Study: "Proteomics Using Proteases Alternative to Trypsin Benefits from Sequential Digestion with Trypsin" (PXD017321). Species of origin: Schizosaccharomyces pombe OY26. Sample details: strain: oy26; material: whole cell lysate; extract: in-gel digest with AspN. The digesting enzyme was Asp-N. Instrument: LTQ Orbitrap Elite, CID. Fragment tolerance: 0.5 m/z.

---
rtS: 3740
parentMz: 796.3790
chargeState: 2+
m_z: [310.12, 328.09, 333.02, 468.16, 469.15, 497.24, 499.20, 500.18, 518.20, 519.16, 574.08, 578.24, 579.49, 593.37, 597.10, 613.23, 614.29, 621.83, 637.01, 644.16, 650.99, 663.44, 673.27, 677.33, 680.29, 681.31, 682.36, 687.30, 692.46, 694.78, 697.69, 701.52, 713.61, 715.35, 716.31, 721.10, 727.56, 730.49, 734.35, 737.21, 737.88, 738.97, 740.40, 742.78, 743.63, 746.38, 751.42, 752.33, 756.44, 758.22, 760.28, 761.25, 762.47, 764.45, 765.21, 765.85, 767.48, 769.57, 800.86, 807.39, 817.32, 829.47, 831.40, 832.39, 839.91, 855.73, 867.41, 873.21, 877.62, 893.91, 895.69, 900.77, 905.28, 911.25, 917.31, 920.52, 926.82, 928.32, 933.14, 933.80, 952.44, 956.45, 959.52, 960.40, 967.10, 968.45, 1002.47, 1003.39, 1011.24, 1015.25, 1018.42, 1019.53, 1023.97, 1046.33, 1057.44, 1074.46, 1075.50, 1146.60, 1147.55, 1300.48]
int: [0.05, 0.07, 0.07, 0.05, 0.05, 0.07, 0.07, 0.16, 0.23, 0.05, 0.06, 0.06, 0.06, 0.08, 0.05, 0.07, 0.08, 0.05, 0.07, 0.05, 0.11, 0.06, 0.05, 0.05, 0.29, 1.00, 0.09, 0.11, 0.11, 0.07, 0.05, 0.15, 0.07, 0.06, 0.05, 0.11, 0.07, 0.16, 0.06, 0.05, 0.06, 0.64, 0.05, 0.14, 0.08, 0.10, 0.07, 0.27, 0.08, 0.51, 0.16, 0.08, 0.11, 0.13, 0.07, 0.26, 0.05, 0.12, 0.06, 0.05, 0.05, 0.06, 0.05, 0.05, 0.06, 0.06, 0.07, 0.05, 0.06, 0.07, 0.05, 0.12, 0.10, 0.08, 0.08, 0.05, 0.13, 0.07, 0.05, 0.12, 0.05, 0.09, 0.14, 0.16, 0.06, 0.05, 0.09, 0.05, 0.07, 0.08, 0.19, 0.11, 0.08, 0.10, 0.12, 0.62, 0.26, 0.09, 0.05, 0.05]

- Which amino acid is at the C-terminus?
  Alanine, i.e. A.

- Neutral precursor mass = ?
  First m/z − 1.00728, then × 2: 1590.743 Da.

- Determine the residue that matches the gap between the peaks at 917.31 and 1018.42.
  It works out to 101.11, which fits threonine (T) (residue mass 101.05).

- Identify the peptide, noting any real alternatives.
  DC(cam)GLKTRGWPETTA (confidence 99%)

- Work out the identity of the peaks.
  333.02 (b(3)); 500.18 (y(5)-H2O); 518.20 (y(5)); 519.16 (y(5) M+1); 650.99 (b(11)^2); 701.52 (b(12)^2); 738.97 (y(13)^2); 831.40 (b(7)); 917.31 (y(8)); 1018.42 (y(9)); 1019.53 (y(9) M+1); 1057.44 (b(9)-NH3); 1074.46 (b(9)); 1075.50 (b(9) M+1); 1146.60 (y(10)); 1147.55 (y(10) M+1); 1300.48 (b(11))

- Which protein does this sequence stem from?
  Probable 5-methyltetrahydropteroyltriglutamate--homocysteine methyltransferase (met26, Q9UT19), residues 734 to 747.

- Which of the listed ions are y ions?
  y5, y8, y9, y10 and y13.

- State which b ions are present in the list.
  b3, b7, b9, b11 and b12.

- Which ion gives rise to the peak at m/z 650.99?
  The ion b(11)^2 gives the peak at m/z 650.99; it corresponds to the first 11 residues (DCGLKTRGWPE), charge 2+.